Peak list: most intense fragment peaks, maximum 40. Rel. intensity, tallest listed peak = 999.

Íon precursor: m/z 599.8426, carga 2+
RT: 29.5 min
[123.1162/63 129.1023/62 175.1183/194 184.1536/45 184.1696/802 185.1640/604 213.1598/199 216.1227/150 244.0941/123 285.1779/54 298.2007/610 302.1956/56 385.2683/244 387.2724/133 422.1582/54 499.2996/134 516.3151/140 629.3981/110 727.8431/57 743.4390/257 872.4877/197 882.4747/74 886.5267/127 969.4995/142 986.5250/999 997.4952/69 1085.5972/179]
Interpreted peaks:
175.1183 → y1
387.2724 → y3
516.3151 → y4
629.3981 → y5
743.4390 → y6
872.4877 → y7
986.5250 → y8
1085.5972 → y9
213.1598 → b2
969.4995 → y8-NH3
185.1640 → a2
244.0941 → internal-NE
Top hit: IVNENLEIVR
Assignment confidence: high, 99%
Modified residues: none
Elemental formula: C52H91N15O17
Precursor mass error: -0.9 ppm
Share of listed intensity explained: 56%
Order taken from the database: I8-V9

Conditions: Protease: trypsin. Acquisition: HCD on Q Exactive HF.